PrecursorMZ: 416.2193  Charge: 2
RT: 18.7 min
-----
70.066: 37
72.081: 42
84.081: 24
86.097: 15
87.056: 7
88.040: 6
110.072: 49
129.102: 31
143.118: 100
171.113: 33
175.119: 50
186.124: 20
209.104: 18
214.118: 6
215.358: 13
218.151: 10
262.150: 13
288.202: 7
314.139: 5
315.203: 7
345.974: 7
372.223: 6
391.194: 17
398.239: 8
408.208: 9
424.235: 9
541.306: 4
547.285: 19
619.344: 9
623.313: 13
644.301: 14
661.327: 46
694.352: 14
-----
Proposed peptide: AVNGVESR
Probability: 0.99
Other candidates: -
Formula: C33H58N12O13; Theoretical neutral mass: 830.4246 Da; Error: -0.7 ppm; Share of listed intensity explained: 55%; Bond coverage: 5 of 7; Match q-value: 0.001; Stretches of unproven order: A1-V2, G4-V5
Matched peaks:
72.081,V immonium
87.056,N immonium
143.118,a2
171.113,b2
175.119,y1
186.124,int. VN-28
214.118,int. VN
262.150,y2
391.194,y3
547.285,y5
644.301,y6-17
661.327,y6

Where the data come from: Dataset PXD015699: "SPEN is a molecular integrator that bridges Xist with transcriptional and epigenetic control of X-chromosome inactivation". In terms of species, the sample is from Mus musculus. Digestion enzyme: trypsin. Spectra from Q Exactive HF-X, fragmentation method HCD.